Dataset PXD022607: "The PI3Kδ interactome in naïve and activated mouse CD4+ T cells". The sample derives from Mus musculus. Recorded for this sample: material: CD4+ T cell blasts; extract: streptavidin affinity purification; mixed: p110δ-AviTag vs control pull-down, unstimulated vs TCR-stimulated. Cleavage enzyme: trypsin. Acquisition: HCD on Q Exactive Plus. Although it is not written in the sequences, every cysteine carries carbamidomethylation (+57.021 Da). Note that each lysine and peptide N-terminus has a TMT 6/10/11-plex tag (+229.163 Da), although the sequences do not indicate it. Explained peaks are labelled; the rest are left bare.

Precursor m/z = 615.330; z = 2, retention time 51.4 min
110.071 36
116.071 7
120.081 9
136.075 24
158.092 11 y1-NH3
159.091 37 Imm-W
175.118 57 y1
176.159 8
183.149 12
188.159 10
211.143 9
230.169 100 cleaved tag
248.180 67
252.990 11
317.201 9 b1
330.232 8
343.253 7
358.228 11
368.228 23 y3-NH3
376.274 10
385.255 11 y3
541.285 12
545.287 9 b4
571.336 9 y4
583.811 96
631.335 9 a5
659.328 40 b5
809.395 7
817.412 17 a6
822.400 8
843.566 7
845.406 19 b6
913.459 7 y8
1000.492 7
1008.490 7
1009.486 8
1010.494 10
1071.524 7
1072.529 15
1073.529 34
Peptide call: SGGNNWPLR (confident, 99%)
Modifications: only the fixed ones; Intensity explained: 45%; Protein match: Arylsulfatase B (Arsb, P50429); Measured neutral mass: 1228.645 Da; Order not shown by the fragments: G2-N4, P7-L8